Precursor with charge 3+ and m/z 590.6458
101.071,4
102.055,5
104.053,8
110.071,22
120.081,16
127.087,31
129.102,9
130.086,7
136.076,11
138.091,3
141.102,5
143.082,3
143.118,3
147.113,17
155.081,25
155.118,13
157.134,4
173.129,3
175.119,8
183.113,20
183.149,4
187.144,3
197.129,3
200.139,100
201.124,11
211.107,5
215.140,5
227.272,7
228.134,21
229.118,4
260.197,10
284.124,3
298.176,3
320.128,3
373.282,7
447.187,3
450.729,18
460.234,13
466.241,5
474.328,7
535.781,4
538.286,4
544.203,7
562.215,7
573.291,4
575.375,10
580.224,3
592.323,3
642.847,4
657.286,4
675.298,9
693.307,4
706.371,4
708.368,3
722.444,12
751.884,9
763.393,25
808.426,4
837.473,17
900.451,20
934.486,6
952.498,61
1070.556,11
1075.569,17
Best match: GPLSMTLGIHGFVPMGR (99%)
Chemical formula: C79H128N22O20S2 | Calculated monoisotopic mass: 1768.9117 Da | Precursor error: +2.2 ppm | Backbone bonds with an ion: 11 of 16 | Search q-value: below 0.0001
Labelled peaks:
mz,ion
127.087,a2+
155.081,b2+
763.393,y7+
110.071,imm H
900.451,y8+
450.729,y8++
120.081,imm F
460.234,y4+
1070.556,y10+
751.884,y14++
104.053,imm M
175.119,y1+
642.847,y12++
808.426,y15++
706.371,y6+
535.781,y10++
708.368,y13++
320.128,SMT internal
298.176,PLS internal
592.323,y11++

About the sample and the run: Proteins were cut into peptides with trypsin. Fragmentation mode: HCD.